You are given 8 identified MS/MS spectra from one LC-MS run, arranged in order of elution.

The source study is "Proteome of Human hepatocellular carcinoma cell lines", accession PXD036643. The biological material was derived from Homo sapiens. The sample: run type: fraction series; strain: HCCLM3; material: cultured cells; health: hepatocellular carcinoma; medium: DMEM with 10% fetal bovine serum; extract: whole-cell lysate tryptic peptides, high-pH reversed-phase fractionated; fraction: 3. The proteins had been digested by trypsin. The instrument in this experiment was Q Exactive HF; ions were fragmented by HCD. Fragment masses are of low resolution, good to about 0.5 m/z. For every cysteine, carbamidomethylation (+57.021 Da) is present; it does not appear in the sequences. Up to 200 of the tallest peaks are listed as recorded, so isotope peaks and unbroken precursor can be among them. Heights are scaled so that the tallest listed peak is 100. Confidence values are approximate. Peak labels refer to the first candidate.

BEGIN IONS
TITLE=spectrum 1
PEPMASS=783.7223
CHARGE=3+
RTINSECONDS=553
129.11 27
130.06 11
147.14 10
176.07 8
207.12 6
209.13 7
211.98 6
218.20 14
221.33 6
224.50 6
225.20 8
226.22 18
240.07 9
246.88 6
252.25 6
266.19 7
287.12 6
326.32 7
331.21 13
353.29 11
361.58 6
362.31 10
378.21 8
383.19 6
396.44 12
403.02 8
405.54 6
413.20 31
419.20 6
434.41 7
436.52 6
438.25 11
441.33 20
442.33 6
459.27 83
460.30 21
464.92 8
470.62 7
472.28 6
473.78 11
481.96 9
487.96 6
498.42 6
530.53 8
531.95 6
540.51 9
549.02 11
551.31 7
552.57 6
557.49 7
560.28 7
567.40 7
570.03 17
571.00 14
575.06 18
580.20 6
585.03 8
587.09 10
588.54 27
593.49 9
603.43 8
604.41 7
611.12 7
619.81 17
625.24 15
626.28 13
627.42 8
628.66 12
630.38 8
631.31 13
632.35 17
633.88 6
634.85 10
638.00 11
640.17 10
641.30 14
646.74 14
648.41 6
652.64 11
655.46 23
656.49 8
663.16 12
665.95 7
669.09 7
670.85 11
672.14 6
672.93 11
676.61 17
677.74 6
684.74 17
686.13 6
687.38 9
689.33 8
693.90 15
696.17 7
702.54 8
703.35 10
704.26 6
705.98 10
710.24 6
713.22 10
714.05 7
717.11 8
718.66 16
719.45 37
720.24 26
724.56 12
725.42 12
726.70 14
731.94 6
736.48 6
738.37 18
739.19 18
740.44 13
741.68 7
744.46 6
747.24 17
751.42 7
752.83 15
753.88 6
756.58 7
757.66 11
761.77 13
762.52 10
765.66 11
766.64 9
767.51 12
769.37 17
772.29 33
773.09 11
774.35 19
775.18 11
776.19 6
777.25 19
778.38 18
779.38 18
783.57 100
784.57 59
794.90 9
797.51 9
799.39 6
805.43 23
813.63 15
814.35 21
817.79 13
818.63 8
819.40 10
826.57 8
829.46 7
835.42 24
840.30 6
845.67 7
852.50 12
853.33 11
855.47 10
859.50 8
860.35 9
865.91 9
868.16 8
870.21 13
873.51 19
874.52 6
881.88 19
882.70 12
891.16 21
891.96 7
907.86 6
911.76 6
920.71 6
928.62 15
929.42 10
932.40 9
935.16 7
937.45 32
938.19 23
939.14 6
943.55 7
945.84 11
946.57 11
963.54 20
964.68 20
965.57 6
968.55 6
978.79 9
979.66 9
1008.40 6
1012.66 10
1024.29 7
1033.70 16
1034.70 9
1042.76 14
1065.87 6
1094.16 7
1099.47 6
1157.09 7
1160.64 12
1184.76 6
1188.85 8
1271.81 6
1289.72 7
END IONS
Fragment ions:
- 147.14: y1 +K
- 218.20: y2 +A
- 362.31: y4 +GS
- 459.27: y5 +P
- 1289.72: y12
- 693.90: y13²⁺ +P
- 920.71: y18²⁺
- 413.20: b3 +QQR
- 835.42: b8
- 963.54: b9 +K
- 813.63: b15²⁺
- 588.54: b16³⁺ +H
- 129.11: y1-H2O
- 287.12: y3-H2O
- 937.45: b17-H2O²⁺ or b17-NH3²⁺
- 460.30: y5 13C
Candidate sequences:
1. QQRPPGGNKPQQHGDHQPGSAK | 90%
Elemental formula: C97H153N37O32 | Precursor mass error: -1.3 ppm

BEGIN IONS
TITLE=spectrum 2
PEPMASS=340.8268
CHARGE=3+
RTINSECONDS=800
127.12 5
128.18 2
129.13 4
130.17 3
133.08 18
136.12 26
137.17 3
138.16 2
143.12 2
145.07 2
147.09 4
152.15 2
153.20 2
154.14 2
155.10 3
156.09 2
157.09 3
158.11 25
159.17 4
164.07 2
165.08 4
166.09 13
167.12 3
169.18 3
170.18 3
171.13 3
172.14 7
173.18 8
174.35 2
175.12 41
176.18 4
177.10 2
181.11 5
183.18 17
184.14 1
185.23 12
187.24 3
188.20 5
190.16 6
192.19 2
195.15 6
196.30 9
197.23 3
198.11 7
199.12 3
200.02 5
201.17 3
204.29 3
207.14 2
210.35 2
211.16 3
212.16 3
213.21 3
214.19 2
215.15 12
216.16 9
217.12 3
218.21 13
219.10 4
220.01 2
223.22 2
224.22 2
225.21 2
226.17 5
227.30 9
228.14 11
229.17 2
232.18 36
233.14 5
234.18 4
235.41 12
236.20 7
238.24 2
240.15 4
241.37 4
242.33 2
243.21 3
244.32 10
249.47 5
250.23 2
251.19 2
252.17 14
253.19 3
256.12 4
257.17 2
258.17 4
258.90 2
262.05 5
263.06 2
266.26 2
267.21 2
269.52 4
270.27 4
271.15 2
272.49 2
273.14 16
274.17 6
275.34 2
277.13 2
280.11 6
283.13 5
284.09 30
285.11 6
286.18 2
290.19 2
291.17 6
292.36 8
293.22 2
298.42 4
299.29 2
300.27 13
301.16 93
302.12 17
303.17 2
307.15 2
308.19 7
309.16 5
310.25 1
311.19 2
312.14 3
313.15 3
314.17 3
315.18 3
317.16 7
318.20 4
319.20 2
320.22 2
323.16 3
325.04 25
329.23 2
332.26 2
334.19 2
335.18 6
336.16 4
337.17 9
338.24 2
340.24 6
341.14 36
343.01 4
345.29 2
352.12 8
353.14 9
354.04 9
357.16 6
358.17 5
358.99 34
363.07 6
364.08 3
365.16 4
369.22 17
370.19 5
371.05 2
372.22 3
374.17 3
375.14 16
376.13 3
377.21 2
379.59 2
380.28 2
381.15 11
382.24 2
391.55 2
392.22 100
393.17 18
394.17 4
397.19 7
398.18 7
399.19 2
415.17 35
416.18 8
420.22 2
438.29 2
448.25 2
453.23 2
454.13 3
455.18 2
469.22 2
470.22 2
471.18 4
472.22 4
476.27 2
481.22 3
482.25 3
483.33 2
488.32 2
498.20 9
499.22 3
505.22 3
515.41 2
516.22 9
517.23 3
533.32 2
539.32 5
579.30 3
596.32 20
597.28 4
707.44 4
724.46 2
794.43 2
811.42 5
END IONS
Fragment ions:
- 175.12: y1 +R
- 232.18: y2 +G
- 392.22: y3 +C
- 301.16: b2 +YH
- 415.17: b3 +N
- 516.22: b4 +T
- 158.11: y1-NH3
- 215.15: y2-NH3
- 375.14: y3-NH3
- 498.20: b4-H2O
- 273.14: a2
- 136.12: immonium Y
- 376.13: y3-NH3 13C
- 393.17: y3 13C
- 416.18: b3 13C
- 517.23: b4 13C
Candidate sequences:
1. YHNTICGR | 98%
Elemental formula: C42H65N15O13S | Precursor mass error: -2.1 ppm

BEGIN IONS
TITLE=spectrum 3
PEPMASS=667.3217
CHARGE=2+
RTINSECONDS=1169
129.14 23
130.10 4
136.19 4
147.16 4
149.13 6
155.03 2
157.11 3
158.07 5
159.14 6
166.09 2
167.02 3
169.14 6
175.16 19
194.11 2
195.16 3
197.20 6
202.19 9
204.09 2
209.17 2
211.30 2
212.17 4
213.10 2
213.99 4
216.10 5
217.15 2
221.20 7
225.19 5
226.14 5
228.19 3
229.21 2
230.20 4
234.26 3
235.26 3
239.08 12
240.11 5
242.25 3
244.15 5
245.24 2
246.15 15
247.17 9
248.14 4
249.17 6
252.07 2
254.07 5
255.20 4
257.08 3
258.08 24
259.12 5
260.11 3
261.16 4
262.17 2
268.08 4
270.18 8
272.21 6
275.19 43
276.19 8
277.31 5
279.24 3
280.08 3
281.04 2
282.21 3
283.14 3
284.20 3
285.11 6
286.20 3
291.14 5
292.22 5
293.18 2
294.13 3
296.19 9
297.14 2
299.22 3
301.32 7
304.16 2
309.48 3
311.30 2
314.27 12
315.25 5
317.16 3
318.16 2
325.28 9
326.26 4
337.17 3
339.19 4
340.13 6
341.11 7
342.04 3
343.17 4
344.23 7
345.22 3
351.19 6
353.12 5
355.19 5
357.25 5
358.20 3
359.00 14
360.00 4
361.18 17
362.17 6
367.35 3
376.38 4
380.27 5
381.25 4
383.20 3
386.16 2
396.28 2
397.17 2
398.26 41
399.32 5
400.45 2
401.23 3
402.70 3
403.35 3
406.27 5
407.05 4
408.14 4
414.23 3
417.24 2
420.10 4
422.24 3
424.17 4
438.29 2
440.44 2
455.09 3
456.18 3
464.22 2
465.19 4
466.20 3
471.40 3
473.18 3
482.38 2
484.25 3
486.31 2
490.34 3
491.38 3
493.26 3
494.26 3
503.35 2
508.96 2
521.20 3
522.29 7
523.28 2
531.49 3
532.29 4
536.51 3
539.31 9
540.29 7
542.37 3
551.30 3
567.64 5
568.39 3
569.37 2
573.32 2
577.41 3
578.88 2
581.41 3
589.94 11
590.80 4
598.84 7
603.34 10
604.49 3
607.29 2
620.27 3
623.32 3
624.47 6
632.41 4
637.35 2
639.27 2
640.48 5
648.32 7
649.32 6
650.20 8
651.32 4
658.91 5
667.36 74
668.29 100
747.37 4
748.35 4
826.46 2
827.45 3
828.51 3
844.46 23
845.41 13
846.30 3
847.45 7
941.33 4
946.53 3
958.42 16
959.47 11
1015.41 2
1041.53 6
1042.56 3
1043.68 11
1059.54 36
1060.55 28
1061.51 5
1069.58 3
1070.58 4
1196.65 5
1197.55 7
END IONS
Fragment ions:
- 175.16: y1 +R
- 361.18: y2 +W
- 648.32: y5 +GTE
- 747.37: y6 +V
- 844.46: y7 +P
- 958.42: y8 +N
- 1059.54: y9 +T
- 1196.65: y10 +H
- 598.84: y10²⁺
- 275.19: b2 +HH
- 157.11: y1-H2O
- 343.17: y2-H2O
- 573.32: y4-H2O
- 1041.53: y9-H2O
- 257.08: b2-H2O
- 159.14: immonium W
- 362.17: y2 13C
- 845.41: y7 13C
- 959.47: y8 13C
- 1060.55: y9 13C
Candidate sequences:
1. HHTNPVGTEWR | 99%
Elemental formula: C58H84N20O17 | Precursor mass error: -2.6 ppm

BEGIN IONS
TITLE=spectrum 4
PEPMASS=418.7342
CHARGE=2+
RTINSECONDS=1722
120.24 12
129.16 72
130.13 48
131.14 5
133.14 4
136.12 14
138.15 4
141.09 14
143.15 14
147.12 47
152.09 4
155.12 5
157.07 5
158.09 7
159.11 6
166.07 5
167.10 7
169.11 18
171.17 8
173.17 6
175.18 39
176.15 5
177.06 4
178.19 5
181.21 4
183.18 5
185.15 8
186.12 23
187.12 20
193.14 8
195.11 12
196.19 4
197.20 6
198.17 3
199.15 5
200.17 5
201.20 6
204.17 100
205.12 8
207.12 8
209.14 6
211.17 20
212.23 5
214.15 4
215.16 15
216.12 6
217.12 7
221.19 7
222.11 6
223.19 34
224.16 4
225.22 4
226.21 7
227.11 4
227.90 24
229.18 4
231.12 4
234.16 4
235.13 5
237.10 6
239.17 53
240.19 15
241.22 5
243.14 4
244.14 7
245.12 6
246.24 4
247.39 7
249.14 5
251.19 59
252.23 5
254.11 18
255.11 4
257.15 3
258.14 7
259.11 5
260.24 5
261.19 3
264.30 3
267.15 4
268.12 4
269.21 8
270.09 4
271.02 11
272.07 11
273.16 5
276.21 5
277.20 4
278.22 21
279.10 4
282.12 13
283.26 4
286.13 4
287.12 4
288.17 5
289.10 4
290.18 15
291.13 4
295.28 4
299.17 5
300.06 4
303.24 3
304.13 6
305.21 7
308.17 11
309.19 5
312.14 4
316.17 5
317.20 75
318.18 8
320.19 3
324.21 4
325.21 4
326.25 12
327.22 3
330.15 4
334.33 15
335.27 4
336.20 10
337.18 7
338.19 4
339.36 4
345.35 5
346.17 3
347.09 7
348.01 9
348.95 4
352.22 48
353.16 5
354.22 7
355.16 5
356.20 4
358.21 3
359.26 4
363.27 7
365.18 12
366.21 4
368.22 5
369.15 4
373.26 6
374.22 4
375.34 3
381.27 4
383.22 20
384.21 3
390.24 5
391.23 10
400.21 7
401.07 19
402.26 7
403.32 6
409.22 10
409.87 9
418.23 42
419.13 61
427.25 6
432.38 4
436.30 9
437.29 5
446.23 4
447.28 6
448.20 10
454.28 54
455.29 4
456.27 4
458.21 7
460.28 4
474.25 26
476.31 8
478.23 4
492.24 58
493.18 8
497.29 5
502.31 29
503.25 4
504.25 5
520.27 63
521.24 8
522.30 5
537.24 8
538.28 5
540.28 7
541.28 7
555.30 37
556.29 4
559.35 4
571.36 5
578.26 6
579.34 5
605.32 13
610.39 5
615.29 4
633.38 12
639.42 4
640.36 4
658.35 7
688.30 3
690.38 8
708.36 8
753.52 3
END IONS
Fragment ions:
- 147.12: y1 +K
- 204.17: y2 +G
- 317.20: y3 +I
- 520.27: b4
- 633.38: b5 +I
- 690.38: b6 +G
- 129.16: y1-H2O
- 186.12: y2-H2O
- 502.31: b4-H2O
- 336.20: a3
- 409.87: p-H2O²⁺
- 136.12: immonium Y
- 521.24: b4 13C
Candidate sequences:
1. EAYRIGK | 90%
Elemental formula: C37H61N11O11 | Precursor mass error: -1.6 ppm

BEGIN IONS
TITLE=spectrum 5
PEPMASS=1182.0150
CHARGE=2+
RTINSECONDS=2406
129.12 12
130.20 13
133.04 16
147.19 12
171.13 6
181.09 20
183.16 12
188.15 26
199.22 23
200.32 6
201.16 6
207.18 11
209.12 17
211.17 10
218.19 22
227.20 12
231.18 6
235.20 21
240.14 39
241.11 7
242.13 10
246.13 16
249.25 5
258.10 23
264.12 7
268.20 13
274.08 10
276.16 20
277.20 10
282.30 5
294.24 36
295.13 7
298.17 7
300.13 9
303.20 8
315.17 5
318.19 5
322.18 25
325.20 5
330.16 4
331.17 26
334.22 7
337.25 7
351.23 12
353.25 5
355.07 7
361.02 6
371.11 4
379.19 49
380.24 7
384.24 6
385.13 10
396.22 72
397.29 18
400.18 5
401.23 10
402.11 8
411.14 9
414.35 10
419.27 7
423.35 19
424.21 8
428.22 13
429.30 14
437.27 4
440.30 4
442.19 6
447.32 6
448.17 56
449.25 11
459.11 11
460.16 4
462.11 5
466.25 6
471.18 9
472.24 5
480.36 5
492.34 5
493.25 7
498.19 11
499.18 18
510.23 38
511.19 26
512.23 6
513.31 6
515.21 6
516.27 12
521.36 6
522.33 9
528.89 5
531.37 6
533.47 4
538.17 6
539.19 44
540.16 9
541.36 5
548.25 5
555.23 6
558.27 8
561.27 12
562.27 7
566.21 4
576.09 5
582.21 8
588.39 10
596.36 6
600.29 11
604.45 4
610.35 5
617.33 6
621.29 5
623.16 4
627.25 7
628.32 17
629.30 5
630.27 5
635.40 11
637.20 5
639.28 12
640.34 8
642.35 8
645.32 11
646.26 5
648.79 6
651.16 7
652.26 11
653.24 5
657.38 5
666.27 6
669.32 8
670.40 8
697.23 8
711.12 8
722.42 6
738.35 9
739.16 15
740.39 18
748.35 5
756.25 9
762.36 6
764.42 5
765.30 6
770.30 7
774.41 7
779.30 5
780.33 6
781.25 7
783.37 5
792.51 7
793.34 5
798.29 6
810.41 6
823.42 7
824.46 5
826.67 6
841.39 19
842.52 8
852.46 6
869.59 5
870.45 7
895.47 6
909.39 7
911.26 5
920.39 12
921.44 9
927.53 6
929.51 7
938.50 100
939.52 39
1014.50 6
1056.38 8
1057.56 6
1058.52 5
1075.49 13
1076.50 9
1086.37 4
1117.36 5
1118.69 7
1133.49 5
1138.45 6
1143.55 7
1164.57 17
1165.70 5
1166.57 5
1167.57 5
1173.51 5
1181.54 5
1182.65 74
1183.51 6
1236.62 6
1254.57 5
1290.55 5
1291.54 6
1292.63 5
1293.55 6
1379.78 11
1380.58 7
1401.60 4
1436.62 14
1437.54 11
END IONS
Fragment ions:
- 147.19: y1 +K
- 276.16: y2 +E
- 423.35: y3 +F
- 510.23: y4 +S
- 639.28: y5 +E
- 740.39: y6 +T
- 841.39: y7 +T
- 938.50: y8 +P
- 1075.49: y9 +H
- 1379.78: y12 +SGC
- 1436.62: y13 +G
- 227.20: b2 +EP
- 397.29: b4 +LG
- 670.40: b6 +CL
- 927.53: b8 +QE
- 129.12: y1-H2O
- 493.25: y4-NH3
- 621.29: y5-H2O
- 722.42: y6-H2O
- 823.42: y7-H2O
- 209.12: b2-H2O
- 322.18: b3-H2O
- 379.19: b4-H2O
- 539.19: b5-H2O
- 652.26: b6-H2O
- 780.33: b7-H2O
- 909.39: b8-H2O
- 199.22: a2
- 642.35: a6
- 380.24: b4-H2O 13C
- 540.16: b5-H2O 13C
- 653.24: b6-H2O 13C
- 842.52: y7 13C
- 939.52: y8 13C
- 1076.50: y9 13C
- 1437.54: y13 13C
Candidate sequences:
1. EPLGCLQEGSGCHPTTESFEK | 99%
Elemental formula: C98H151N27O37S2 | Precursor mass error: -2.2 ppm

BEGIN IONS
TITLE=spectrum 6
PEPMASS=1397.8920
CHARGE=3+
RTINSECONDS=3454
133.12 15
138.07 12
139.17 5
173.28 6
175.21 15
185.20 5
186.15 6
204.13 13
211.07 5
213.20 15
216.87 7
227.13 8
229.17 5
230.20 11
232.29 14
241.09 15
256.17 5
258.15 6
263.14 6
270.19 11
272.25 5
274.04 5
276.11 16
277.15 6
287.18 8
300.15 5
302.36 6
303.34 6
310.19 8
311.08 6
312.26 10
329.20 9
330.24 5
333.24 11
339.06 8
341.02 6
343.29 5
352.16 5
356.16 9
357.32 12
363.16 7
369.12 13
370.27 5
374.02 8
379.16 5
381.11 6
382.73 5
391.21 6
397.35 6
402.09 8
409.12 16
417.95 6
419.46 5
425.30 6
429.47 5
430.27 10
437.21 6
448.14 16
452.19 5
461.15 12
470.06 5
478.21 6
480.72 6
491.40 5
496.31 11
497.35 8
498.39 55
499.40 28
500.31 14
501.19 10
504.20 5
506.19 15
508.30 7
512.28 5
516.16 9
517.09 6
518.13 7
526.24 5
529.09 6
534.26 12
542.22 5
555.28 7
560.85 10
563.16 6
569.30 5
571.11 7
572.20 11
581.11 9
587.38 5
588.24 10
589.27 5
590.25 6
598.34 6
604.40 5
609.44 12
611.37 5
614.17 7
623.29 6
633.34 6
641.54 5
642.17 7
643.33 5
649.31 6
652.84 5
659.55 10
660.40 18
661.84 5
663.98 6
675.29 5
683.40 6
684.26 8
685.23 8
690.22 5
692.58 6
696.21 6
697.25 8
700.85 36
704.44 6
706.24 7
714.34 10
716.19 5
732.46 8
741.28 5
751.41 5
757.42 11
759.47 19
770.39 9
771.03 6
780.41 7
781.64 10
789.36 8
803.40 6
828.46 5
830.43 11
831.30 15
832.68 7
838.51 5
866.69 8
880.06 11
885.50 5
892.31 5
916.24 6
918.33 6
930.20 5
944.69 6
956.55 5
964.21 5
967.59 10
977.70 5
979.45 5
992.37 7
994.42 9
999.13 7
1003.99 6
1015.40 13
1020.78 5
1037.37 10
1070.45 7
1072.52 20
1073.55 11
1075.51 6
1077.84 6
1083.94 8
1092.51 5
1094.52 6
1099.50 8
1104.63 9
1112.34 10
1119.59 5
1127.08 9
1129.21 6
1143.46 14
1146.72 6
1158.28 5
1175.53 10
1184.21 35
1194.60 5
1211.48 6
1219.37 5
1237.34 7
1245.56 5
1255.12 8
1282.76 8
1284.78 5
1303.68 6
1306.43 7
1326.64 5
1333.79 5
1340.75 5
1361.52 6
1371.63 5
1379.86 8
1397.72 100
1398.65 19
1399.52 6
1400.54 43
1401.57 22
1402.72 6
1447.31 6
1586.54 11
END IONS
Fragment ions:
- 175.21: y1 +R
- 232.29: y2 +G
- 369.12: y3 +H
- 660.40: y5 +CM
- 759.47: y6 +V
- 830.43: y7 +A
- 1015.40: y9 +GQ
- 1072.52: y10 +G
- 1143.46: y11 +A
- 1400.54: y13 +PC
- 700.85: y13²⁺
- 1184.21: y23²⁺
- 1371.63: y26²⁺ +SQC
- 333.24: b3 +GDC
- 448.14: b4 +D
- 1094.52: b9
- 880.06: y17²⁺ or y25-H2O³⁺
- 1073.55: y10 13C
- 1401.57: y13 13C
Candidate sequences:
1. GDCDLPEFCPGDSSQCPPDVSLGDGEPCAGGQAVCMHGR | 90%
Elemental formula: C167H255N51O64S6 | Precursor mass error: -1.2 ppm

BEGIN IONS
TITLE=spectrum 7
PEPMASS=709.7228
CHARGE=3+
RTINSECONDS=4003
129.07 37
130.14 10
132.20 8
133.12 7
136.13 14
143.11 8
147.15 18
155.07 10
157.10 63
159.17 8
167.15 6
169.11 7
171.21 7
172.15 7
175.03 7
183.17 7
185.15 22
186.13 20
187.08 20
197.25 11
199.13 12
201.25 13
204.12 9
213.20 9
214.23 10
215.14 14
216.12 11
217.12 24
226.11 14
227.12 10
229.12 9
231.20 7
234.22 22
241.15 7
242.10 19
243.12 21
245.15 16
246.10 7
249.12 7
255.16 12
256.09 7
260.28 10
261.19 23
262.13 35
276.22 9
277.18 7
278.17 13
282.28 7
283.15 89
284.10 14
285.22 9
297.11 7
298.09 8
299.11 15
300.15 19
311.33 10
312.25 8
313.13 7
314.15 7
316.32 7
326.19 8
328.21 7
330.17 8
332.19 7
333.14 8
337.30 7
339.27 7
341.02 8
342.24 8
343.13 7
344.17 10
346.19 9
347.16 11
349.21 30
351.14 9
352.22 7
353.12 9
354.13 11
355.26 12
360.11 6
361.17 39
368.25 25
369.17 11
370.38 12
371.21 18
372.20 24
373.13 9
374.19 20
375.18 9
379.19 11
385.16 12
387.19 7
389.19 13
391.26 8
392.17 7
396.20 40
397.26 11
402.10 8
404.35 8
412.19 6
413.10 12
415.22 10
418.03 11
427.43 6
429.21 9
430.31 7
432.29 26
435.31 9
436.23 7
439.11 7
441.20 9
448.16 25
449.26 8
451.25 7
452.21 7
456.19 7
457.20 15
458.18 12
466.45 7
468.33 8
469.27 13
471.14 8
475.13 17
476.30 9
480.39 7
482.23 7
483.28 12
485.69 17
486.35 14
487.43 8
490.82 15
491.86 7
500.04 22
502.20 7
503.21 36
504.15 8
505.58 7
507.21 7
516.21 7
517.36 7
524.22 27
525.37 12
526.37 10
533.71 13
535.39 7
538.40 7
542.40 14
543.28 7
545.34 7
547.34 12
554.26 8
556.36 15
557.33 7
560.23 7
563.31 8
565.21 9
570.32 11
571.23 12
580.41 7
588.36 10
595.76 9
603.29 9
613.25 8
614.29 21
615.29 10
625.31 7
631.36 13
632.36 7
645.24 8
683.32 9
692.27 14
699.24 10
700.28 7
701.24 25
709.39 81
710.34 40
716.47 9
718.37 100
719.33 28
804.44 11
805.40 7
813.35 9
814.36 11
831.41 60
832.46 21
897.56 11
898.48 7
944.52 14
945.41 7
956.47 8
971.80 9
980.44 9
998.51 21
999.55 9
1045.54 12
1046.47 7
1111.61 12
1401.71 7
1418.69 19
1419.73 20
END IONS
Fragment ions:
- 147.15: y1 +K
- 204.12: y2 +G
- 261.19: y3 +G
- 389.19: y4 +Q
- 503.21: y5 +N
- 631.36: y6 +Q
- 718.37: y7 +S
- 831.41: y8 +L
- 944.52: y9 +L
- 1045.54: y10 +T
- 1418.69: y13 +PFE
- 971.80: y18²⁺
- 185.15: b2 +AL
- 282.28: b3 +P
- 339.27: b4 +G
- 580.41: b6 +QL
- 129.07: y1-H2O
- 187.08: y2-NH3
- 243.12: y3-H2O
- 371.21: y4-H2O
- 372.20: y4-NH3
- 614.29: y6-NH3
- 167.15: b2-H2O
- 563.31: b6-NH3
- 157.10: a2
- 504.15: y5 13C
- 615.29: y6-NH3 13C
- 719.33: y7 13C
- 832.46: y8 13C
- 945.41: y9 13C
- 1046.47: y10 13C
- 1419.73: y13 13C
Candidate sequences:
1. ALPGQLKPFETLLSQNQGGK selected as M+1 | 90%
2. QMEKQALAAWDKELIKPK | 5%
Elemental formula: C95H156N26O29

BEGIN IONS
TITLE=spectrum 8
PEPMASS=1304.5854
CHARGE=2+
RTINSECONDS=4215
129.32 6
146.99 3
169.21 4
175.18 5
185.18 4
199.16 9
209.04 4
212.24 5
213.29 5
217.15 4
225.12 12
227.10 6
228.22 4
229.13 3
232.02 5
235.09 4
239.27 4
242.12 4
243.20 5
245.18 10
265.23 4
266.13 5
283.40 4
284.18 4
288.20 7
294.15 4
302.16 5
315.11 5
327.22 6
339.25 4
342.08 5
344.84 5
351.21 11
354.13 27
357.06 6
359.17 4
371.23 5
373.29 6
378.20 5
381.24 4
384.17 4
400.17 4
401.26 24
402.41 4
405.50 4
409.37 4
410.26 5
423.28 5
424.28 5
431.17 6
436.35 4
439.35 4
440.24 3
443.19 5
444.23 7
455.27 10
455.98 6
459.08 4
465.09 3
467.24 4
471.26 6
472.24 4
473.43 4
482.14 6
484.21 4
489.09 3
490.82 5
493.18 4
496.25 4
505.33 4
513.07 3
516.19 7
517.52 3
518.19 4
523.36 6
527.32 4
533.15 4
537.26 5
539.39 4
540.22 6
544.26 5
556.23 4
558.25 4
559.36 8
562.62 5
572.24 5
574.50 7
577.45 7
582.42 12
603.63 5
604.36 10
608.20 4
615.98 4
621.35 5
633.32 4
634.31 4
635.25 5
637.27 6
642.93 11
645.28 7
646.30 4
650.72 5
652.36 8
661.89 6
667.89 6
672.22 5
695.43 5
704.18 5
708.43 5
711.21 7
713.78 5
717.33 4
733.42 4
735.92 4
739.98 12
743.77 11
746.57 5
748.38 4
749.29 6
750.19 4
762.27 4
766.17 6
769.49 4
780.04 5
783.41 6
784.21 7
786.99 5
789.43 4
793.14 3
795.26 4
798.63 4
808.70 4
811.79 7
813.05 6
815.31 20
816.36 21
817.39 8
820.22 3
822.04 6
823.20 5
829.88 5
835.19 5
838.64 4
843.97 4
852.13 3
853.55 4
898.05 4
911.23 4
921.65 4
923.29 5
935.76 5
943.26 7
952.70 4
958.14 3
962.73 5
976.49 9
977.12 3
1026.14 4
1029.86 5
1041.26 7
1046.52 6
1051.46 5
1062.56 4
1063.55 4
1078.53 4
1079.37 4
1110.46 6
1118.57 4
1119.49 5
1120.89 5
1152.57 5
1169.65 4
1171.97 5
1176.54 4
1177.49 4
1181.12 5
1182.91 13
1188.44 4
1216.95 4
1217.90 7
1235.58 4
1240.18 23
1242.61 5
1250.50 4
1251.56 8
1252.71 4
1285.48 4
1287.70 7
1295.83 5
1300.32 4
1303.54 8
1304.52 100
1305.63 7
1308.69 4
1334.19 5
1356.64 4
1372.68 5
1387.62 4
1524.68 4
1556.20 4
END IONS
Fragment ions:
- 146.99: y1 +K
- 294.15: y2 +F
- 351.21: y3 +G
- 577.45: y5 +LL
- 1387.62: y13
- 225.12: b2 +SH
- 354.13: b3 +E
- 467.24: b4 +L
- 582.42: b5 +D
- 695.43: b6 +I
- 1308.69: b12
- 559.36: y5-H2O
- 1295.83: p-H2O²⁺
Candidate sequences:
1. SHELDIDENPASDFDDSGSLLGFK | 90%
Elemental formula: C112H166N28O44 | Precursor mass error: -1.9 ppm